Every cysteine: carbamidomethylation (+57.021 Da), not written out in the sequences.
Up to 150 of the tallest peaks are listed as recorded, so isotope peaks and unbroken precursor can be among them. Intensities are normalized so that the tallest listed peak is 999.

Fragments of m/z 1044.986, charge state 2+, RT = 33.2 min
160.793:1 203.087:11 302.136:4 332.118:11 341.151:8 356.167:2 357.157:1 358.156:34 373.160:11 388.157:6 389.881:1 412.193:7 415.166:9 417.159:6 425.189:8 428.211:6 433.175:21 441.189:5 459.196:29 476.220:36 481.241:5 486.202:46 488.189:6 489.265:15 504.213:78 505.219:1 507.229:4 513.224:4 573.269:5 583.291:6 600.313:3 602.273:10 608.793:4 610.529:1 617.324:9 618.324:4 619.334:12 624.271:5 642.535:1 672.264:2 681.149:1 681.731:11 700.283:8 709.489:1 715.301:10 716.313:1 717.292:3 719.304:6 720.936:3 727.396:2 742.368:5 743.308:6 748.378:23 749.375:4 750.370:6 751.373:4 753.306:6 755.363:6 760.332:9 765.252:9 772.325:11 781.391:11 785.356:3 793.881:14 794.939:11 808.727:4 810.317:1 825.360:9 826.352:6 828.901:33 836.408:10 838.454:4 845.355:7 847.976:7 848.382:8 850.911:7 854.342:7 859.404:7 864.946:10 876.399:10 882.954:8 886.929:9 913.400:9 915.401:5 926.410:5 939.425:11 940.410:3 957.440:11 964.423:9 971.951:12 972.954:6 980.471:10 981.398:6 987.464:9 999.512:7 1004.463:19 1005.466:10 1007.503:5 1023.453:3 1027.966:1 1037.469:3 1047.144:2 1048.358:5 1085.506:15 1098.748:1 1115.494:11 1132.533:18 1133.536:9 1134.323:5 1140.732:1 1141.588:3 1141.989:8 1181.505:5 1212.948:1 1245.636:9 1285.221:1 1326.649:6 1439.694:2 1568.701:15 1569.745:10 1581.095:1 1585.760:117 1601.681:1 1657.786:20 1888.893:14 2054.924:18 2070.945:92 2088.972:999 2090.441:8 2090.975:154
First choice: MAETAPNEIQQQMQDNIK
Confidence: probable, 90%
Could also be: none
Mods: none; Monoisotopic mass: 2087.9616 Da; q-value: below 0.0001; Source protein: Urocanate hydratase (hutU, A5FIN3); Taxon: Flavobacterium johnsoniae; Measured neutral mass: 2087.957 Da; Order taken from the database: M1-A2, E3-T4, P6-N7, D15-K18
Marked peaks: precursor at 2088.972; y13 at 1585.760; b5 at 504.213; b5-18 at 486.202; a5 at 476.220; y14^2+ at 828.901; y6 at 748.378; b4 at 433.175; y8 at 1004.463; y9 at 1132.533; y4 at 489.265; b10 at 1085.506; b2 at 203.087; b9-18 at 939.425; y9-17 at 1115.494; b9 at 957.440; b7 at 715.301; y8 M+1 at 1005.466; y5 at 617.324; y8-17 at 987.464; y9 M+1 at 1133.536; y10 at 1245.636; b4-18 at 415.166; y7-17 at 859.404; b8-18 at 826.352; y5 M+1 at 618.324; AET internal at 302.136; y6 M+1 at 749.375; b9-17 at 940.410; b5 M+1 at 505.219

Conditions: The sample is from Flavobacterium johnsoniae. Proteins were subjected to digestion with trypsin. Instrument = timsTOF Pro.